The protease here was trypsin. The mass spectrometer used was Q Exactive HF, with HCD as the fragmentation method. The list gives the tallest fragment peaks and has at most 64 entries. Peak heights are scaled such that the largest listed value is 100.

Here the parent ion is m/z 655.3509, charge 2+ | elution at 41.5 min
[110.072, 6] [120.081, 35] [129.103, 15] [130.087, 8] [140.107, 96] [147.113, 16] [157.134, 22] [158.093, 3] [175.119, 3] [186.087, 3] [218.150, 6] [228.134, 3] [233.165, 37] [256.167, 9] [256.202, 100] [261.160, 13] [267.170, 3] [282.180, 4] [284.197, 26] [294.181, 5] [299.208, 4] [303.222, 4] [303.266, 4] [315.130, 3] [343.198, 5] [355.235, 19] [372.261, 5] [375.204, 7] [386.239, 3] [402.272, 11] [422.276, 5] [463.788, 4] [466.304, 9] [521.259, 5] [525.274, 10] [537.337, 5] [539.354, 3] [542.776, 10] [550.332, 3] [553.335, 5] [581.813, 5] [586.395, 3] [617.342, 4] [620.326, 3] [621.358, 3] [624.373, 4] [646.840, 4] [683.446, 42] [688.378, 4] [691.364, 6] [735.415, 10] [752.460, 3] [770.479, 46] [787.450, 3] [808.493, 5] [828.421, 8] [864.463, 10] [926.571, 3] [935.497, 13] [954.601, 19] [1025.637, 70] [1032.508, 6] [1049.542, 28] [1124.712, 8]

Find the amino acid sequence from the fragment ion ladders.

The neutral mass is 1308.687 Da for the 2+ precursor at m/z 655.3509.

Take water plus a proton (19.018) as the start and read the y series from the C-terminus:
y1 147.113: +128.095 = K
y2 294.181: +147.068 = F
y3 422.276: +128.095 = K
y4 550.332: +128.056 = Q
y6 735.415: +185.083 = possibly A + N, or G + Q (order not shown)
y7 864.463: +129.048 = E
y8 935.497: +71.034 = A
y9 1049.542: +114.045 = N
What remains between the final y ion and the whole peptide (MH+)? 260.15 = possibly F + L/I (order not shown)

The b series goes from the N-terminus, and its starting value is a proton (1.007):
b2 261.160: +260.153 = possibly F + L/I (order not shown)
b3 375.204: +114.044 = N

Partial sequence: <260.153>NAE<185.083>QKFK.

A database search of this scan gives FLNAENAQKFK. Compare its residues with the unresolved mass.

260.153: FL, 260.152 by calculation
185.083: NA, 185.080 by calculation
Calculated mass 1308.683 Da; observed 1308.687 Da.

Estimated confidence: secure, 99%
Ion assignments:
imm F 120.081
y(1)-H2O 129.103
y(1)-NH3 130.087
y(1) 147.113
a(2) 233.165
b(2) 261.160
y(2) 294.181
internal NAE 315.130
b(3) 375.204
y(3) 422.276
y(9)++ 525.274
y(4) 550.332
y(10)++ 581.813
parent-NH3++ 646.840
y(6) 735.415
y(7) 864.463
y(8) 935.497
y(9)-NH3 1032.508
y(9) 1049.542